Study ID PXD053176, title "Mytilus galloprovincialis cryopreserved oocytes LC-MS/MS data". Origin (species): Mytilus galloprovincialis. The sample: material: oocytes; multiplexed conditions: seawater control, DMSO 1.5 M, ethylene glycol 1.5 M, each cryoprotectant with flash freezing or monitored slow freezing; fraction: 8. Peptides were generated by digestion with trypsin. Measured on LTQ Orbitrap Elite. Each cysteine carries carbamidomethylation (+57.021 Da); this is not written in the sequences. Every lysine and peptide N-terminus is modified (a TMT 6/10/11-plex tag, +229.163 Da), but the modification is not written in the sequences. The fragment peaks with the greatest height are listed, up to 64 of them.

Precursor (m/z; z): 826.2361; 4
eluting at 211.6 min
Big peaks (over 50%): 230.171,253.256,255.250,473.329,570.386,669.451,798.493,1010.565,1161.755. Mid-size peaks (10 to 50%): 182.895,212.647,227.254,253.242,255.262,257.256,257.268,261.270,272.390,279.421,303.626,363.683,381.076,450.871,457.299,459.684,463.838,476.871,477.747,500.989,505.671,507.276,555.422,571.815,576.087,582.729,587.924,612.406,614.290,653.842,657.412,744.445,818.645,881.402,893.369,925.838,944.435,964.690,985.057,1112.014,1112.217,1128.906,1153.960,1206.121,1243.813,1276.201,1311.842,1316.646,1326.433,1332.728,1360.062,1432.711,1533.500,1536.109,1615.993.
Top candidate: NLLVEPDLIVDKFYNLVNSPSPK
ID confidence: fairly high
Elemental formula: C145[13C]12H252N31[15N]3O42
Monoisotopic mass: 3300.8942 Da
Precursor mass error: +6.4 ppm
Intensity explained: 25%
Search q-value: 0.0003
Order not shown by the fragments: N1-L2, P6-D7, L8-N18, P20-S21, P22-K23
Identified fragments:
* 230.171 = cleaved tag
* 457.299 = b2
* 473.329 = y2
* 570.386 = b3
* 657.412 = y4
* 669.451 = b4
* 744.445 = y5
* 798.493 = b5
* 1010.565 = b7